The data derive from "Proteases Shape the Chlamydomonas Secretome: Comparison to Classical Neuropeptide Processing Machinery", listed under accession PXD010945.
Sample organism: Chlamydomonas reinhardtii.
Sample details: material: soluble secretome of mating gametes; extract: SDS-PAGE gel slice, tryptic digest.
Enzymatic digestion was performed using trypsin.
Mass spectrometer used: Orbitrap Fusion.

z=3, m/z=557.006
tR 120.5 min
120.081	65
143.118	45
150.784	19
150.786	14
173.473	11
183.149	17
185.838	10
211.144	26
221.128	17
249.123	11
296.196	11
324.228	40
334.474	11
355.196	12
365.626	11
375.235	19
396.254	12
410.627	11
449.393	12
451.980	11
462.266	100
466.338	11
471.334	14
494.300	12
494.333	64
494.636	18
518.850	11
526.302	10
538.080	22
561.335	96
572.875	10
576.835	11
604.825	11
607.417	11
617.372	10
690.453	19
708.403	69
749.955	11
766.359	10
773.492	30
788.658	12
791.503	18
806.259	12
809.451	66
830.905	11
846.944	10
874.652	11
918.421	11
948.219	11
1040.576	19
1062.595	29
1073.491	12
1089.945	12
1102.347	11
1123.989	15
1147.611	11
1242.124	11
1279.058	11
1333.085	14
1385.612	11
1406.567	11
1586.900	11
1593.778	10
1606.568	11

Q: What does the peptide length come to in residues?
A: Length: 16 residues.

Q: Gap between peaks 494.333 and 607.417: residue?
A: With a residue mass of 113.084, leucine or isoleucine (L/I) matches the gap of 113.084.

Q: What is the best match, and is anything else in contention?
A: {"AVPILIGPVTFVSLSR": 0.99}

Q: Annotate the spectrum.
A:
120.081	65 Imm-F
143.118	45 a2
150.784	19 ?
150.786	14 ?
173.473	11 ?
183.149	17 int(PI-CO)
185.838	10 ?
211.144	26 int(PI)
221.128	17 int(TF-CO)
249.123	11 int(TF)
296.196	11 ?
324.228	40 int(PIL)
334.474	11 ?
355.196	12 int(GPVT)
365.626	11 ?
375.235	19 y3
396.254	12 ?
410.627	11 ?
449.393	12 ?
451.980	11 ?
462.266	100 y4
466.338	11 a5
471.334	14 ?
494.300	12 ?
494.333	64 b5
494.636	18 ?
518.850	11 ?
526.302	10 ?
538.080	22 ?
561.335	96 y5
572.875	10 ?
576.835	11 ?
604.825	11 ?
607.417	11 b6
617.372	10 ?
690.453	19 ?
708.403	69 y6
749.955	11 y14^2
766.359	10 ?
773.492	30 ?
788.658	12 ?
791.503	18 ?
806.259	12 ?
809.451	66 y7
830.905	11 ?
846.944	10 ?
874.652	11 ?
918.421	11 ?
948.219	11 ?
1040.576	19 ?
1062.595	29 y10
1073.491	12 ?
1089.945	12 ?
1102.347	11 ?
1123.989	15 ?
1147.611	11 ?
1242.124	11 ?
1279.058	11 ?
1333.085	14 ?
1385.612	11 ?
1406.567	11 ?
1586.900	11 ?
1593.778	10 ?
1606.568	11 ?

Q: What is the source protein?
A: 5-methyltetrahydropteroyltriglutamate--homocysteine methyltransferase (Q39586), residues 155 to 170 (not unique: other genes encoding it, 1).

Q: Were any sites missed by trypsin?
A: None present.